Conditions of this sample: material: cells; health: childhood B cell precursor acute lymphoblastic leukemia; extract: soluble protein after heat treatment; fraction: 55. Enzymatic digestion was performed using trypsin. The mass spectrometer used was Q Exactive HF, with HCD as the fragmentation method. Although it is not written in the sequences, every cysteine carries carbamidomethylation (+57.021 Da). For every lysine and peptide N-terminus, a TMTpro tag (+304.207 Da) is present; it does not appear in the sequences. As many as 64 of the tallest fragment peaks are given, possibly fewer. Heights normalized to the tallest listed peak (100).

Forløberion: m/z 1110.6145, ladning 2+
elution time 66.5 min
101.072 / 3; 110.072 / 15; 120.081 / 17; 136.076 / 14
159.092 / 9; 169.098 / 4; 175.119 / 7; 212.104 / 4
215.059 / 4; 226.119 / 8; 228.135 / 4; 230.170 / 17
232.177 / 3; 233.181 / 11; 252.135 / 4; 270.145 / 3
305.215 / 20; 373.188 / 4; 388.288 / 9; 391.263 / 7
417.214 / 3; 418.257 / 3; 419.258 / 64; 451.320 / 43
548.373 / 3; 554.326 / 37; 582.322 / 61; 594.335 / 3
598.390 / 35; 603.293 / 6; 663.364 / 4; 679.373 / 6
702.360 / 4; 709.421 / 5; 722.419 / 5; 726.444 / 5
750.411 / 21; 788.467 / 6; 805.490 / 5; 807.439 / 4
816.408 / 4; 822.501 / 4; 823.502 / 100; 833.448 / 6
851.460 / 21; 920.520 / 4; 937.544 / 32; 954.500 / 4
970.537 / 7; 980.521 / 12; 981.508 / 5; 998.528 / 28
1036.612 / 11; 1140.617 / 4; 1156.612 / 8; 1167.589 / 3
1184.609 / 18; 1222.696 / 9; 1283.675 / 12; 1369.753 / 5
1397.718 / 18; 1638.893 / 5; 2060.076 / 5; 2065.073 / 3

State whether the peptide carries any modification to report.
No, none to report.

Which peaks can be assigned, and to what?
immonium Q at 101.072, immonium F at 120.081, immonium Y at 136.076, immonium W at 159.092, int(PA) at 169.098, int(NP) at 212.104, int(PQ) at 226.119, int(PAT-H2O) at 252.135, int(PAT) at 270.145, tag ion at 305.215, int(PQF) at 373.188, a1 at 391.263, int(PATF) at 417.214, b1 at 419.258, y1 at 451.320, a2 at 554.326, b2 at 582.322, y2 at 598.390, int(PATFW) at 603.293, b3 at 679.373, int(PATFWV) at 702.360, y3-NH3 at 709.421, a4 at 722.419, y3 at 726.444, b4 at 750.411, y4-H2O at 805.490, y4 at 823.502, b5-H2O at 833.448, b5 at 851.460, y5-NH3 at 920.520, y5 at 937.544, a6 at 970.537, b6-H2O at 980.521, b6-NH3 at 981.508, b6 at 998.528, y6 at 1036.612, a7 at 1156.612, b7-NH3 at 1167.589, b7 at 1184.609, y7 at 1222.696, b8 at 1283.675, y8 at 1369.753, b9 at 1397.718, y11 at 1638.893

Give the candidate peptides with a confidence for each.
1. NYPATFWVNPQFK, probability 0.99